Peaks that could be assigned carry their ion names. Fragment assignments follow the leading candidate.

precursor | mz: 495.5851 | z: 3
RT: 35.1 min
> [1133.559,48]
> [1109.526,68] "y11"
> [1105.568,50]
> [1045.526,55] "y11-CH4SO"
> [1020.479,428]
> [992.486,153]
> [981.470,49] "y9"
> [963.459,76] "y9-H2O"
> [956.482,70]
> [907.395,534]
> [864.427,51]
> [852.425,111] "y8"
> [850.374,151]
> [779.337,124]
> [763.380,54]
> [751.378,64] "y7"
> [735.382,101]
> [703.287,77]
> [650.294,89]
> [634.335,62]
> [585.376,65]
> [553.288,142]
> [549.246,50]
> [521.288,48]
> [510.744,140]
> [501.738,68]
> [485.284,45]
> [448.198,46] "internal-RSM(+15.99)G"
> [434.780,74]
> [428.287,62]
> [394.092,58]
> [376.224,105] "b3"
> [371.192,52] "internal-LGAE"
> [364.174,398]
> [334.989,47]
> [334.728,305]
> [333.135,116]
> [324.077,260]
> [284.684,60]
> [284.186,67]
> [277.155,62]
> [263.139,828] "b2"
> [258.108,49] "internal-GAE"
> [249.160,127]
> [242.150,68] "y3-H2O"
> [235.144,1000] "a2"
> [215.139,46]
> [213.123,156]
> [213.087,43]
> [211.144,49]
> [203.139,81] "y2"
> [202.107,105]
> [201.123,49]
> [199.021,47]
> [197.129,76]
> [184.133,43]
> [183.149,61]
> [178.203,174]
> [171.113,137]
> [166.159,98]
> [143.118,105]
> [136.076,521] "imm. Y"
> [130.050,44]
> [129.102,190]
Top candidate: VYLGAETTRSM(+15.99)GLA (prob. 90%)
Modified residues: oxidation on M11; Theoretical neutral mass: 1483.7341 Da; Backbone bonds with an ion: 6 of 13; Source protein: Photosystem I iron-sulfur center (psaC, Q6YXQ2)

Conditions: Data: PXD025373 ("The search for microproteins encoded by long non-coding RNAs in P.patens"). Biological source: Physcomitrium patens. The sample: material: gametophore; extract: endogenous peptides. Was there a digestion step? No, the peptides were measured without protease treatment. Mass spectrometer: Q Exactive HF. Fragmentation method: HCD.